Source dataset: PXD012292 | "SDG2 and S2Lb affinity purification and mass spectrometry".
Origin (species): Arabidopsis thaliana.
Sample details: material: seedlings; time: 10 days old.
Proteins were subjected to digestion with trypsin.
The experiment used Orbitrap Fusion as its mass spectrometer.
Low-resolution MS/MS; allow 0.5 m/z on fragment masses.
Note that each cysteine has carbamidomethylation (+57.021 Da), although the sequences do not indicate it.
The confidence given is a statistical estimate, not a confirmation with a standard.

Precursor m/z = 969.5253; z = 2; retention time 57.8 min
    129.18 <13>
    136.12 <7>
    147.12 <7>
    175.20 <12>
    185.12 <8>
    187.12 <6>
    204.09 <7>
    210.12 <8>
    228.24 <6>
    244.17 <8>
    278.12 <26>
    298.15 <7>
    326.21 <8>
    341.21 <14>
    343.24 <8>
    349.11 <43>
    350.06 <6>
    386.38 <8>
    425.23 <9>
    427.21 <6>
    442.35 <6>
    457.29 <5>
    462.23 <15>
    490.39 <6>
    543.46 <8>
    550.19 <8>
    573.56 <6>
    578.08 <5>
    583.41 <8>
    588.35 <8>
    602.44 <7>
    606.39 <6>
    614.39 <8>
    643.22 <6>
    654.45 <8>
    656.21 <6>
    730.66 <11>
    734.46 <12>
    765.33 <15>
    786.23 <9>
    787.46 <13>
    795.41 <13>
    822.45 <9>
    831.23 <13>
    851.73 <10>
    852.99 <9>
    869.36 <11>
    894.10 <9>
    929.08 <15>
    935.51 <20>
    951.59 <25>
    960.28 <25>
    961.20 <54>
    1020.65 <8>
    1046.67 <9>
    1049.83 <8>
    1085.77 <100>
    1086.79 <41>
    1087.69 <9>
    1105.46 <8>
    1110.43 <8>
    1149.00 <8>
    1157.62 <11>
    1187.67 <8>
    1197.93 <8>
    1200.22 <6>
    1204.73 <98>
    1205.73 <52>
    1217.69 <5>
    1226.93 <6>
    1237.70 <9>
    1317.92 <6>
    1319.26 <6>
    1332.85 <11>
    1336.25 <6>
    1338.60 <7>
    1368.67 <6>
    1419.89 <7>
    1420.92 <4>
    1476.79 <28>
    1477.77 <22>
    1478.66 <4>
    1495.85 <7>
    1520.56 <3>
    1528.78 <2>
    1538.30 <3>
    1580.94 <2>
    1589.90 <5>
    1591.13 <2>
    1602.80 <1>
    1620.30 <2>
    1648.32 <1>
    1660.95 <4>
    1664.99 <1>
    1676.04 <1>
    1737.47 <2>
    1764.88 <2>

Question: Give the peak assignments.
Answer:
- y1 +R, 175.20
- y3 +YS, 425.23
- y7, 822.45
- y11, 1204.73
- y12 +K, 1332.85
- y13 +S, 1419.89
- y14 +G, 1476.79
- y15 +I, 1589.90
- y15++, 795.41
- y16 +A, 1660.95
- b2 +NY, 278.12
- b3 +A, 349.11
- b4 +I, 462.23
- b6 +GS, 606.39
- b7 +K, 734.46
- b12, 1187.67
- y2-H2O, 244.17
- b6-H2O, 588.35
- b15-H2O, 1495.85
- y16++ or b8, 831.23
- parent-H2O++, 960.28
- imm Y, 136.12
- b3 isotope, 350.06
- y11 isotope, 1205.73
- y13 isotope, 1420.92
- y14 isotope, 1477.77

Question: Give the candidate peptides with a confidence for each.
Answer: NYAIGSKPLTAALNVYSR
Conf.: 99%
Also possible: none close

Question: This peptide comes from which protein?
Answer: Beta-glucosidase 23 (BGLU23, Q9SR37), residues 379 to 396 (not unique: other genes encoding it, 2).

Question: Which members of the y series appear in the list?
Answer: y1, y3, y7, y11, y12, y13, y14, y15 and y16.

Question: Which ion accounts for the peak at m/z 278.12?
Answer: The identity of the m/z 278.12 peak is b2: the first 2 residues (NY), charge 1+.

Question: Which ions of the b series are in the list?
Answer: b2, b3, b4, b6, b7 and b12.